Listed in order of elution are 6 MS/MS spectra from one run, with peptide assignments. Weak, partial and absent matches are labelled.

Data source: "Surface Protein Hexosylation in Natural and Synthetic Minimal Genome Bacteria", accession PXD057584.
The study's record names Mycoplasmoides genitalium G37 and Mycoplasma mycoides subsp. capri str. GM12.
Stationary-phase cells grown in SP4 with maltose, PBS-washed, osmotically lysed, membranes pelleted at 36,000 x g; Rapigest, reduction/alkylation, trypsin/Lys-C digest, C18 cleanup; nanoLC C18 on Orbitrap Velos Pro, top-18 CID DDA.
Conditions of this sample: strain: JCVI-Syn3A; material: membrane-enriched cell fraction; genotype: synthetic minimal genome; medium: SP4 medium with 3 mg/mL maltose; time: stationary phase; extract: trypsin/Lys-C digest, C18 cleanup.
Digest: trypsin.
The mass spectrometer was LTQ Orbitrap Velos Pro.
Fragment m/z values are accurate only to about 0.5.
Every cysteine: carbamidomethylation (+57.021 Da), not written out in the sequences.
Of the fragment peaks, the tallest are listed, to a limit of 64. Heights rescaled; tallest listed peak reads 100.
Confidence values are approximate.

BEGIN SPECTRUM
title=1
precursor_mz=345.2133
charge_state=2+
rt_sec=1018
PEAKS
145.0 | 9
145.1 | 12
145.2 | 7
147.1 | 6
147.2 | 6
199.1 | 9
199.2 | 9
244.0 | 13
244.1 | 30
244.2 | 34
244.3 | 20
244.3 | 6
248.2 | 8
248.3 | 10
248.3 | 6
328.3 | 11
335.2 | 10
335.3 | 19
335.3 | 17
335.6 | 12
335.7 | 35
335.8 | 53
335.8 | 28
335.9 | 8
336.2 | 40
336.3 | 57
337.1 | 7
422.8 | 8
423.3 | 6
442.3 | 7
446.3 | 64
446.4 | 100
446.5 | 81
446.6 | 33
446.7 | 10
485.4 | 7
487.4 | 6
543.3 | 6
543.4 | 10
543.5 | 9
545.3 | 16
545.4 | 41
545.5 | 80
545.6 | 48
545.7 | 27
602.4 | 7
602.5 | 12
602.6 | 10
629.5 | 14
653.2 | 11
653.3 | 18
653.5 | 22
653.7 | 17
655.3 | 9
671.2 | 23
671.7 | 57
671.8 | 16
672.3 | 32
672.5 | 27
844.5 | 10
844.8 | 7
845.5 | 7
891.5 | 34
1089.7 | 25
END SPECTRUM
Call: SGVVVTK
ID confidence: possible, 55%
Peak identities: 145.1 (b2), 147.1 (y1), 244.2 (b3), 248.3 (y2), 336.3 (prec-18^2+), 442.3 (b5), 446.4 (y4), 543.4 (b6), 545.5 (y5), 602.5 (y6)

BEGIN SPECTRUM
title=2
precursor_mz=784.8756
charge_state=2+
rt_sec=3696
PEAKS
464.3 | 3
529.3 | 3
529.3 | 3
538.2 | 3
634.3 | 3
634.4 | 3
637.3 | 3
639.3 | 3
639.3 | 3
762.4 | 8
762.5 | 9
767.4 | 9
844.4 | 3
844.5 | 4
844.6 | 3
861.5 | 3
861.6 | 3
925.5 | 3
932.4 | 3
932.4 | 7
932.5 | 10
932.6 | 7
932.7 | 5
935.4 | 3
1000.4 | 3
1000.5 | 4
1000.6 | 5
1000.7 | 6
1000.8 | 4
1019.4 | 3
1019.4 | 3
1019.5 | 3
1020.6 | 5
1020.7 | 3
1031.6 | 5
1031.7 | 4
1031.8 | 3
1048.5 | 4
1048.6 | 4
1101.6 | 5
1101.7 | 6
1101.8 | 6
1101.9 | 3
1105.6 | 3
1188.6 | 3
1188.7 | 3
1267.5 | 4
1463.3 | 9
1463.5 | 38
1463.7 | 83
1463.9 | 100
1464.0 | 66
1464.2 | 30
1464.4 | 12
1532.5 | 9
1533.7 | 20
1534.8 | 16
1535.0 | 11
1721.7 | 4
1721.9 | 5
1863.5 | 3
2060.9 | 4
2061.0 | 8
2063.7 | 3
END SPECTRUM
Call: DSDGYVAVQLGTTDK
ID confidence: probable, 90%
Peak identities: 464.3 (y4), 538.2 (b5), 634.3 (y6), 637.3 (b6), 762.5 (y7), 844.5 (y8-17), 861.6 (y8), 932.5 (y9), 935.4 (b9), 1020.6 (a10), 1031.6 (y10), 1048.5 (b10), 1105.6 (b11), 1188.6 (b12-18)

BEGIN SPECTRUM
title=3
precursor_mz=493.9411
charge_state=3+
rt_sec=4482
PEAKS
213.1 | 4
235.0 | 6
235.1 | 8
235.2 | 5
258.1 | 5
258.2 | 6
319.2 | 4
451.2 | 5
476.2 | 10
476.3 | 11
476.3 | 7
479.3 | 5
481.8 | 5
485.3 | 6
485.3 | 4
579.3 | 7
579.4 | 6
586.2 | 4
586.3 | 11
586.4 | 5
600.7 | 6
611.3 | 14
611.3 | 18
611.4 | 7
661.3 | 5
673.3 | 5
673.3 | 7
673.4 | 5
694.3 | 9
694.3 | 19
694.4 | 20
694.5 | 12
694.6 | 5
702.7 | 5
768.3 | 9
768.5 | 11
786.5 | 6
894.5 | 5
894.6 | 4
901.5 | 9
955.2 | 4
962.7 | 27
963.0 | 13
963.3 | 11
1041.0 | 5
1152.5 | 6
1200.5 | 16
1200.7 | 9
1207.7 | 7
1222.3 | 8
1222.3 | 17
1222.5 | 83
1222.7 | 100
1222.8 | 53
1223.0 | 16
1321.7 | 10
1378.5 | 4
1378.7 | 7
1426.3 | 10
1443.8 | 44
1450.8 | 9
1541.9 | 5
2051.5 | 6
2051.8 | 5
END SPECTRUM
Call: KDQITSLDFITAK
ID confidence: likely, 75%
Peak identities: 319.2 (y3), 451.2 (b8^2+), 485.3 (b4), 579.3 (y5), 586.3 (b5), 673.3 (b6), 694.4 (y6), 768.5 (b7-18), 786.5 (b7), 894.5 (y8), 901.5 (b8)

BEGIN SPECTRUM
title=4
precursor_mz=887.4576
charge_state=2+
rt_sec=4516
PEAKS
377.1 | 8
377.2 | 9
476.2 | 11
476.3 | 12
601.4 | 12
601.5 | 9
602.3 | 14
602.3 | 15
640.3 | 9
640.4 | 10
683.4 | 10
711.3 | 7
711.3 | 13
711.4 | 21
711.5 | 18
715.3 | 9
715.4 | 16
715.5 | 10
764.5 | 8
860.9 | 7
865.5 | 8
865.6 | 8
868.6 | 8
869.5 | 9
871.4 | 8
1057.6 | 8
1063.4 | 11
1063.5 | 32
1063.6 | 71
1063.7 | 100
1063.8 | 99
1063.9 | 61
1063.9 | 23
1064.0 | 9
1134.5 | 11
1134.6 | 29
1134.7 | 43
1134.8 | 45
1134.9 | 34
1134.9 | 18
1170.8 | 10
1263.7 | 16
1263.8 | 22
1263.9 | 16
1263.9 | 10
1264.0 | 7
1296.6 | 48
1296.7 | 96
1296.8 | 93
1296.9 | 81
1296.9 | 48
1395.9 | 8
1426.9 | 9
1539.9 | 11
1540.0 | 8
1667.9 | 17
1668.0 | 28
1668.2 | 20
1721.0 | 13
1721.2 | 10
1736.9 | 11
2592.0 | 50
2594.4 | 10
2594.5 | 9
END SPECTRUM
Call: YALYEAPTTYGQIGVK
ID confidence: probable, 90%
Peak identities: 601.4 (y6), 640.4 (b5), 683.4 (a6), 711.4 (b6), 764.5 (y7), 865.6 (y8), 1063.7 (y10), 1134.8 (y11), 1263.8 (y12), 1426.9 (y13), 1539.9 (y14)

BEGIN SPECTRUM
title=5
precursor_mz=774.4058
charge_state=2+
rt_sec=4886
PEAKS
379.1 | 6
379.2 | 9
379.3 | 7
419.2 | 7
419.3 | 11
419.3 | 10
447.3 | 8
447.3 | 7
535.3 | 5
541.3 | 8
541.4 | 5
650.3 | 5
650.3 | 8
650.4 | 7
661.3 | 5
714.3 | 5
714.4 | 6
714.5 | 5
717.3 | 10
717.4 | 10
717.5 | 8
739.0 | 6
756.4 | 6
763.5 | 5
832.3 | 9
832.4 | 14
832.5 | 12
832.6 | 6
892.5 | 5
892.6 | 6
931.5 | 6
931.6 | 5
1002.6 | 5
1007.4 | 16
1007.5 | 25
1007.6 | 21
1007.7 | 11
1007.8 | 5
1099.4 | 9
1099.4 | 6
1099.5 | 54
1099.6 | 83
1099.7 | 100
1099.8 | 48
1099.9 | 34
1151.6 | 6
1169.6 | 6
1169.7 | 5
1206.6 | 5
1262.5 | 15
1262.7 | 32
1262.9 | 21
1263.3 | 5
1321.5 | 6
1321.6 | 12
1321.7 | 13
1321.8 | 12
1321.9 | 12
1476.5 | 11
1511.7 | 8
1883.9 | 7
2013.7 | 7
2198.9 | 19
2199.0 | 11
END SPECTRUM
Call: IISNIDEIN(deam)GVGFR
ID confidence: probable, 90%
Peak identities: 379.2 (y3), 535.3 (y5), 541.3 (b5), 650.3 (y6), 661.3 (y12^2+), 763.5 (y7), 892.6 (y8), 1007.5 (y9), 1151.6 (b11-18), 1169.6 (b11), 1321.7 (y12)

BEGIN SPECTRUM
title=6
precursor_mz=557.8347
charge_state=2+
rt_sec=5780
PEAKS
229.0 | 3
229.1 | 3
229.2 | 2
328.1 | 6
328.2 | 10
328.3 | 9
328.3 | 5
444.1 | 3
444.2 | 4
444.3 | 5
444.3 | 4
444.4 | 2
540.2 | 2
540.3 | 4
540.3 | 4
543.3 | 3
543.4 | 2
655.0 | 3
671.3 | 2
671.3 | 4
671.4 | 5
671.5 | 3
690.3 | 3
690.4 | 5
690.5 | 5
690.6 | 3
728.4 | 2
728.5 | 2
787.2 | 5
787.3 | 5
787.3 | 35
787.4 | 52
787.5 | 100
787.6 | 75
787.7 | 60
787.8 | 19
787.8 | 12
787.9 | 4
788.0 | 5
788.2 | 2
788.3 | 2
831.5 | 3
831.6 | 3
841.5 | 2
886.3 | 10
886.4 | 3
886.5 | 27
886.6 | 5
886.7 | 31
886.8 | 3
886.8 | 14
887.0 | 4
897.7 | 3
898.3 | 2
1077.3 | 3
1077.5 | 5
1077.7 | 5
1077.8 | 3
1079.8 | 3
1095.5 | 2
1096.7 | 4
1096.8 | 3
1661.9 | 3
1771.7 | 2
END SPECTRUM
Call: LDVPFVGLVR
ID confidence: confident, 99%
Peak identities: 229.1 (b2), 328.2 (b3), 444.3 (y4), 543.3 (y5), 671.4 (b6), 690.4 (y6), 728.4 (b7), 787.5 (y7), 841.5 (b8), 886.7 (y8)